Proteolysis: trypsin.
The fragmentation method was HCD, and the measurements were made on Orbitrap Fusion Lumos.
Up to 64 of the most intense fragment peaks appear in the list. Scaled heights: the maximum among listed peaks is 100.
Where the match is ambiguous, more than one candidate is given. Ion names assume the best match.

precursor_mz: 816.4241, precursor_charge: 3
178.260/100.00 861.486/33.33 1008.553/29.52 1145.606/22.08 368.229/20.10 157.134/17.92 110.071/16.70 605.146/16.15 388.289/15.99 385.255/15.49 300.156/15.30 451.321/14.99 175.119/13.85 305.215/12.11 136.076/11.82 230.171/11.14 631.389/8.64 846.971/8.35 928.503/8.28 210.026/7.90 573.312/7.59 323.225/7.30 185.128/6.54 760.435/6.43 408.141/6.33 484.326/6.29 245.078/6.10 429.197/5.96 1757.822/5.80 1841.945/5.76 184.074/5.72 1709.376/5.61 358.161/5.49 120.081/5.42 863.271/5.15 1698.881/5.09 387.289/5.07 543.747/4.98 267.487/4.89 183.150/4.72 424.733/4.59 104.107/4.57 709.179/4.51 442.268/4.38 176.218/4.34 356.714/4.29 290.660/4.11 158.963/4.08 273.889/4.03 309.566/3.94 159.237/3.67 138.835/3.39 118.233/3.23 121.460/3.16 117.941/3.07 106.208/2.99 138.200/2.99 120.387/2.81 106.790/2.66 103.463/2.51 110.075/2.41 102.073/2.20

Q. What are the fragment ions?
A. y1 (175.119) | y3 (385.255) | y4 (484.326) | y5 (631.389) | y6 (760.435) | y7 (861.486) | y8 (1008.553) | y9 (1145.606) | y9++ (573.312) | y11++ (846.971) | y12++ (928.503) | b2 (185.128) | b3 (300.156) | b4 (429.197) | y3-NH3 (368.229) | a2 (157.134) | DE internal (245.078) | LDE internal (358.161) | DEY internal (408.141) | H immonium (110.071) | F immonium (120.081) | Y immonium (136.076) | cleaved tag (305.215)

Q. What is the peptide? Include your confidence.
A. ALDEYYDK(+304.21)HFTEFVPLR
Assignment confidence: 99%

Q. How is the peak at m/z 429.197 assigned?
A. For m/z 429.197, the assignment is b4: the first 4 residues (ALDE), charge 1+.

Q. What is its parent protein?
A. V-type proton ATPase catalytic subunit A (Atp6v1a, P50516), residues 460 to 476.

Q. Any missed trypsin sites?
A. The enzyme failed to cut after K8, giving a count of 1.